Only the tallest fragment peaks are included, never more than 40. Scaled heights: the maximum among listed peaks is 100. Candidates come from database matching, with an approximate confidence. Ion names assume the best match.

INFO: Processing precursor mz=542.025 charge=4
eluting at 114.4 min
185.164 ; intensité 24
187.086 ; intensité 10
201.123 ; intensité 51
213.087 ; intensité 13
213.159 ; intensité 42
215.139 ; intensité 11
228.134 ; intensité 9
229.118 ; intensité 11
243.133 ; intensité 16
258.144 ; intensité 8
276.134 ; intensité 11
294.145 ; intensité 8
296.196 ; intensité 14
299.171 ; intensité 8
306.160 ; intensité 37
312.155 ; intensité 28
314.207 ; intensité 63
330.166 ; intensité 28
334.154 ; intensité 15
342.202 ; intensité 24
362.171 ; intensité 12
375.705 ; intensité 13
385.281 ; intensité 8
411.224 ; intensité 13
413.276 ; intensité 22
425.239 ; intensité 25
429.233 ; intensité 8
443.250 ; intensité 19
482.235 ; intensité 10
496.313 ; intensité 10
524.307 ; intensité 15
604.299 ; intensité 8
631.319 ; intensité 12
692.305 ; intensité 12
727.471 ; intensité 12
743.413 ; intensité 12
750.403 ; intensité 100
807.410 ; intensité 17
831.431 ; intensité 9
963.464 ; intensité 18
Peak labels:
963.464  y9
482.235  y9++
631.319  y12++
692.305  b6
258.144  y2-H2O
Best match: FNM(+15.99)SPVVLNAIGAHHGEVEK
How sure: about even
Precursor neutral mass: 2164.071 Da

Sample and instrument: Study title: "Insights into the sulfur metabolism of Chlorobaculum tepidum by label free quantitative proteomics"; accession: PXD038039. The sample analysed here came from Chlorobaculum tepidum TLS. The sample: material: whole cell lysate; time: 40 hours post incubation. Proteins were proteolysed with trypsin. Fragmentation by HCD.